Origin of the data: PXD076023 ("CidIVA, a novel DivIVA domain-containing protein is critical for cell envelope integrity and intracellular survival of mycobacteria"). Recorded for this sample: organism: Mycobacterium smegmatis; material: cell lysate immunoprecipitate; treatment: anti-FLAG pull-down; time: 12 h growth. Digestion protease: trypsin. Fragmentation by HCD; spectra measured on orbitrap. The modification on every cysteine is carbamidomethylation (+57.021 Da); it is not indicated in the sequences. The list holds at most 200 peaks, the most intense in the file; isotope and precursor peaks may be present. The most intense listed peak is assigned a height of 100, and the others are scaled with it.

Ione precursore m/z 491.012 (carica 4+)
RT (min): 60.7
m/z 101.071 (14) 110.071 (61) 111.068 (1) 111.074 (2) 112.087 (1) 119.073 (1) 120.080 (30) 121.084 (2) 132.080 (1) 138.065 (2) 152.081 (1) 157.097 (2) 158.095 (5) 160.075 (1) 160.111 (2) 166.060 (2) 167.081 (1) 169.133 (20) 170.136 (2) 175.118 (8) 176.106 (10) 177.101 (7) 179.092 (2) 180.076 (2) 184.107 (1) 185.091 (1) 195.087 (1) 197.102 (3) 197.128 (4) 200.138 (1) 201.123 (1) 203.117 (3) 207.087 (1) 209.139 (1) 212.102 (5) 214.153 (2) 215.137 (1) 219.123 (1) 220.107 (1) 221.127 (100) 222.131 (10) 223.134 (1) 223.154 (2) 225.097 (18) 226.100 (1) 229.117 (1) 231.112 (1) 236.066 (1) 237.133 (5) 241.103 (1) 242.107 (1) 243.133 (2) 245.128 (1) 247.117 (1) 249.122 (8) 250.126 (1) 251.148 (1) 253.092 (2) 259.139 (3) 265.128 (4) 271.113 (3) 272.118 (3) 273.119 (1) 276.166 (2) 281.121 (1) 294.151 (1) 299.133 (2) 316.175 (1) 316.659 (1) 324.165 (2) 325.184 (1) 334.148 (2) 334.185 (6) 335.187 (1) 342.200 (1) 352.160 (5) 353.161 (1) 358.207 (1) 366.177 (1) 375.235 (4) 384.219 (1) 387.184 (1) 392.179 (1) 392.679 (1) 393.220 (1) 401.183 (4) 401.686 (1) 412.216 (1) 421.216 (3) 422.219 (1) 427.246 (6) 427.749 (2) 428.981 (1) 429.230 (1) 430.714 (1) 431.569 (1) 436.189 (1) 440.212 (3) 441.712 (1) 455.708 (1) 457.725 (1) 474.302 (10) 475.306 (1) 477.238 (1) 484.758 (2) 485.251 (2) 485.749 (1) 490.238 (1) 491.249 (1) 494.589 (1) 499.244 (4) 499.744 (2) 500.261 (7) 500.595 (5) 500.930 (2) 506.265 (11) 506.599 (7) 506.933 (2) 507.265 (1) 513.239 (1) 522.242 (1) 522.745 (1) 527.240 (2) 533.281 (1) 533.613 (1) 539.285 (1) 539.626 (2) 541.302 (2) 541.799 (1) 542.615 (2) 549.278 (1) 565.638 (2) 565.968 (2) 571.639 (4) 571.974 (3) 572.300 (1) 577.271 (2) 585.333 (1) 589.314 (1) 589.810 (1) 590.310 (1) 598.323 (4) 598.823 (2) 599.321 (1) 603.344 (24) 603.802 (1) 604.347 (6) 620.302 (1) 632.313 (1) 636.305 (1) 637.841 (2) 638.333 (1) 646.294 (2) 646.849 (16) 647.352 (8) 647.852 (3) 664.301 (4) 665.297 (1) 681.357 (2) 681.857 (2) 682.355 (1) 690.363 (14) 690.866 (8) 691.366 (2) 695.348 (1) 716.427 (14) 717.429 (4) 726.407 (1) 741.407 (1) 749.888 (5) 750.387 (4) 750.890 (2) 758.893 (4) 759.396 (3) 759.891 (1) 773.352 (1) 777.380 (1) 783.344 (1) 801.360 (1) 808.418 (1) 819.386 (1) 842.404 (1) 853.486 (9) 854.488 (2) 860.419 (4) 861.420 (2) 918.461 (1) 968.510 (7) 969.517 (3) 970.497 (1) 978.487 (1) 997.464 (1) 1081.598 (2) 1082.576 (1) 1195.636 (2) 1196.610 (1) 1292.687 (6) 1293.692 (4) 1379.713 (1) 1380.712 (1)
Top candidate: TFPVHSPNIDHIEVVTR 99%
Calculated monoisotopic mass: 1960.0167 Da
Explained intensity: 77%
Bonds covered: 15 of 16
Observed mass: 1960.019 Da
Residues the ladder does not order: T1-F2
Interpreted peaks: 110.071 = imm(H); 111.074 = imm(H) 13C; 112.087 = imm(R-NH3); 120.080 = imm(F); 121.084 = imm(F) 13C; 157.097 = internal SP-CO; 167.081 = internal SP-H2O; 169.133 = internal PV-CO; 170.136 = internal PV-CO 13C; 175.118 = y1+; 184.107 = internal PN-CO; 185.091 = internal SP; 197.102 = internal HS-CO; 197.128 = internal PV; 201.123 = internal VT; 207.087 = internal HS-H2O; 209.139 = internal VH-CO; 212.102 = internal PN; 215.137 = internal IE-CO; 221.127 = a2+; 222.131 = a2+ 13C; 223.134 = a2+ 13C2; 223.154 = internal HI-CO; 225.097 = internal HS; 226.100 = internal HS 13C; 229.117 = internal ID; 231.112 = b2-H2O+; 237.133 = internal VH; 243.133 = internal IE; 245.128 = internal FP; 249.122 = b2+; 250.126 = b2+ 13C; 251.148 = internal HI; 253.092 = internal DH; 259.139 = y2-NH3+; 276.166 = y2+; 281.121 = internal SPN-H2O; 299.133 = internal SPN; 324.165 = internal VHS; 325.184 = internal PNI; 334.185 = internal PVH; 335.187 = internal PVH 13C; 342.200 = internal IEV; 358.207 = y3-NH3+; 366.177 = internal IDH; 375.235 = y3+; 412.216 = internal SPNI; 421.216 = internal PVHS; 422.219 = internal PVHS 13C; 427.246 = y7++; 427.749 = y7++ 13C; 428.981 = y15++++; 429.230 = internal EVVT; 431.569 = y11+++; 436.189 = internal HSPN; 440.212 = internal PNID; 474.302 = y4+; 475.306 = y4+ 13C; 484.758 = y8++; 506.265 = y13+++; 506.599 = y13+++ 13C; 506.933 = y13+++ 13C2; 507.265 = y13+++ 13C3; 539.285 = y14+++; 541.302 = y9++; 541.799 = y9++ 13C; 571.639 = y15+++; 571.974 = y15+++ 13C; 577.271 = internal PNIDH; 585.333 = y5-H2O+; 589.314 = y10-H2O++; 589.810 = y10-NH3++; 590.310 = y10-NH3++ 13C; 598.323 = y10++; 598.823 = y10++ 13C; 599.321 = y10++ 13C2; 603.344 = y5+; 604.347 = y5+ 13C; 632.313 = internal PVHSPN; 637.841 = y11-H2O++; 638.333 = y11-NH3++; 646.849 = y11++; 647.352 = y11++ 13C; 647.852 = y11++ 13C2; 681.357 = y12-H2O++; 681.857 = y12-NH3++; 682.355 = y12-NH3++ 13C; 690.363 = y12++; 690.866 = y12++ 13C; 691.366 = y12++ 13C2; 716.427 = y6+; 717.429 = y6+ 13C; 749.888 = y13-H2O++; 750.387 = y13-H2O++ 13C; 750.890 = y13-H2O++ 13C2; 758.893 = y13++; 759.396 = y13++ 13C; 759.891 = y13++ 13C2; 853.486 = y7+; 854.488 = y7+ 13C; 968.510 = y8+; 969.517 = y8+ 13C; 1081.598 = y9+; 1195.636 = y10+; 1292.687 = y11+; 1293.692 = y11+ 13C; 1379.713 = y12+; 1380.712 = y12+ 13C